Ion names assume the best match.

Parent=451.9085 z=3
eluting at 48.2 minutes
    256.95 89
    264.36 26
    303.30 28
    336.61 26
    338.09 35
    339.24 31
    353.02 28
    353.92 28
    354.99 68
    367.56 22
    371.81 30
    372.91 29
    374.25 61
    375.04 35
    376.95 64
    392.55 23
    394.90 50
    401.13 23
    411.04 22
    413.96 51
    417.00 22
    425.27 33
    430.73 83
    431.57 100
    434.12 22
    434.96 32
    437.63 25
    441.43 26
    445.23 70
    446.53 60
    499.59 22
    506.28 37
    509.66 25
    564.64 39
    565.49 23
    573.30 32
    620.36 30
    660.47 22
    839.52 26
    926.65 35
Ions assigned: y3+ 303.30 | y4+ 374.25 | y5+ 445.23 | y7+ 573.30 | y8+ 660.47 | y13++ 564.64 | b4+ 425.27 | b5-H2O+ 506.28
Suggested sequence: EPTPVLGSGAAAAGR
Posterior probability: 0.99
Also possible: none close
Mods: none
Molecular formula: C57H96N18O20
Monoisotopic mass: 1352.7048 Da
Precursor mass error: -0.9 ppm
Matched intensity: 21%
Backbone bonds with an ion: 7 of 14
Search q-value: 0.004
Source protein: Lamina-associated polypeptide 2, isoform alpha (TMPO, P42166)
Precursor neutral mass: 1352.704 Da

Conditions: Material from Homo sapiens was analysed. Enzymatic digestion was performed using trypsin. The fragmentation method was CID, and the measurements were made on Orbitrap Fusion. Expect fragment mass errors of up to 0.5 m/z.